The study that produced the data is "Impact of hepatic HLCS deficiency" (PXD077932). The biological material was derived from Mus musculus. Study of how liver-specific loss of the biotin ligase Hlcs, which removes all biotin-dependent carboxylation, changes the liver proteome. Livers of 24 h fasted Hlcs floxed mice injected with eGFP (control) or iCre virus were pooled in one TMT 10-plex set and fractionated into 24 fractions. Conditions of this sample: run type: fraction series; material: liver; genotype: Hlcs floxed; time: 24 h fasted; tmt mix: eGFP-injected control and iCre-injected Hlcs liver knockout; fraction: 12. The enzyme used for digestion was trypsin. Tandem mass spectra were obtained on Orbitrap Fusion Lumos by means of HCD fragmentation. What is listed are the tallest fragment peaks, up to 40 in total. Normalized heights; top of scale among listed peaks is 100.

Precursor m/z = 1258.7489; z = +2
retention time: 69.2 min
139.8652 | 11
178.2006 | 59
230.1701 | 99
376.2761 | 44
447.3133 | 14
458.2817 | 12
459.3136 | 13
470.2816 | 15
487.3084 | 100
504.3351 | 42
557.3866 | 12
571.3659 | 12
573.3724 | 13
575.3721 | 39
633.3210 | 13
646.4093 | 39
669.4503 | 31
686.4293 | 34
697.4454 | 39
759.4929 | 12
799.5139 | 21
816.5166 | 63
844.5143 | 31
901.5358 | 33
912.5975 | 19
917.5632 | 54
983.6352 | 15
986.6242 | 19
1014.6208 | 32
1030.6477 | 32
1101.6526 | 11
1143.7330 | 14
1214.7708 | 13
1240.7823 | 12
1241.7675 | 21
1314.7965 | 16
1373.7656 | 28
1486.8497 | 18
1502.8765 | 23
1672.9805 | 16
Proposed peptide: K(tmt)EPLFGISTGNIITGLAAGAK(tmt)
Estimated confidence: high
PTMs: a TMT 6/10/11-plex tag on K1 and a TMT 6/10/11-plex tag on K21; Chemical formula: C109[13C]8H196N26[15N]2O32; Share of listed intensity explained: 77%; Cleavages seen: 17 of 20; From protein: Carbamoyl-phosphate synthase [ammonia], mitochondrial (Cps1, Q8C196); Residues: 287-307
Fragment assignments: [(230.1701, "tag ion"), (376.2761, "y1"), (447.3133, "y2"), (459.3136, "a2"), (470.2816, "b2-NH3"), (487.3084, "b2"), (504.3351, "y3"), (575.3721, "y4"), (646.4093, "y5"), (669.4503, "a4"), (697.4454, "b4"), (759.4929, "y6"), (816.5166, "y7"), (844.5143, "b5"), (901.5358, "b6"), (917.5632, "y8"), (986.6242, "a7"), (1014.6208, "b7"), (1030.6477, "y9"), (1101.6526, "b8"), (1143.7330, "y10"), (1314.7965, "y12"), (1373.7656, "b11"), (1486.8497, "b12"), (1502.8765, "y14"), (1672.9805, "y16")]